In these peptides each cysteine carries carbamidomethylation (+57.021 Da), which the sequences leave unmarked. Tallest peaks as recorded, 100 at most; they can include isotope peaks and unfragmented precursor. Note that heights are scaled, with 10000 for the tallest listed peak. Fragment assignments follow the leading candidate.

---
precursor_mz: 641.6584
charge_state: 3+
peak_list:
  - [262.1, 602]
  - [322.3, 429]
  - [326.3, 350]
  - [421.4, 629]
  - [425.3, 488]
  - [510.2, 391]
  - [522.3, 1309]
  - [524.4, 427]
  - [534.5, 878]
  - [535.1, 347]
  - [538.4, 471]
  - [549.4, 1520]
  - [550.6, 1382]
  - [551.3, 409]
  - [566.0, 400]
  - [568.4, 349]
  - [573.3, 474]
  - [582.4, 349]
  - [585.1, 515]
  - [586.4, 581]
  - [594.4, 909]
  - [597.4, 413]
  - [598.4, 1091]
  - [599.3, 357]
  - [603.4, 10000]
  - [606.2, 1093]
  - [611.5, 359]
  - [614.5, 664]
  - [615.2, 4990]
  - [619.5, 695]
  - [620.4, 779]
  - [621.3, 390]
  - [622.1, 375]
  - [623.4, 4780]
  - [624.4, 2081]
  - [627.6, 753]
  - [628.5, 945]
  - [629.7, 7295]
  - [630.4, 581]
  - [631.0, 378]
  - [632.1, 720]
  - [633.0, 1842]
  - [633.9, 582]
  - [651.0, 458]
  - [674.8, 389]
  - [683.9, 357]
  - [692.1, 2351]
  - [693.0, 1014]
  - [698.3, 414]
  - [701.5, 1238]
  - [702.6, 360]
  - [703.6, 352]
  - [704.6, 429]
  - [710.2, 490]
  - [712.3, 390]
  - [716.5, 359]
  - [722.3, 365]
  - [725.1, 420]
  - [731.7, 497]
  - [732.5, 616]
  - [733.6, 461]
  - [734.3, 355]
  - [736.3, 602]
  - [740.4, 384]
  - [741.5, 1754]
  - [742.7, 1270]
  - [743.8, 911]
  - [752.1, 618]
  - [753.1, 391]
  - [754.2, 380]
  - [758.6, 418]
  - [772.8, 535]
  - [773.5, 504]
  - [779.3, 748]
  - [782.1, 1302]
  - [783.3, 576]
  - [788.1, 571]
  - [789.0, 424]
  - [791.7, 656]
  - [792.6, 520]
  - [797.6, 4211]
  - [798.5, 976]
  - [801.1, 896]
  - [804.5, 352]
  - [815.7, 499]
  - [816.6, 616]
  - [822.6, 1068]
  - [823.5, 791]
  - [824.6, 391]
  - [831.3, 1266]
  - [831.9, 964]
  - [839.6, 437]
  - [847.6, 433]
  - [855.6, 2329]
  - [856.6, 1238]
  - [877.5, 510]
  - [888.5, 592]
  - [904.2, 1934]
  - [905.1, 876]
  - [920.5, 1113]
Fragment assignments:
m/z 322.3: y2 +FR
m/z 421.4: y3 +V
m/z 522.3: y4 +T
m/z 623.4: y5 +T
m/z 782.1: y14^2
m/z 831.3: y15^2 +V
m/z 262.1: b2 +FN
m/z 603.4: b5 +VLE
m/z 740.4: b6 +H
m/z 797.6: b7 +G
m/z 594.4: b11^2
m/z 701.5: b13^2 +LT
m/z 822.6: y15-H2O^2
m/z 624.4: y5 isotope
m/z 798.5: b7 isotope
Peptide: FNVLEHGSTDSLTTVFR
Certainty: 99%
Modified residues: none | Theoretical neutral mass: 1921.9534 Da | Precursor mass error: -0.0 ppm | Matched intensity: 31% | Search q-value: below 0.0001 | Order taken from the database: F1-N2, L4-E5, S8-S11, F16-R17

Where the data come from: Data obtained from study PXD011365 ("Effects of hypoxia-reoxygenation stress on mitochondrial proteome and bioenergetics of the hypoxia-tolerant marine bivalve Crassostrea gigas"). Organism(s): Magallana gigas. Recorded for this sample: material: gill mitochondria; extract: phosphoprotein-enriched mitochondrial proteins. The protease here was trypsin. The fragment scans are low resolution (about ±0.5 m/z).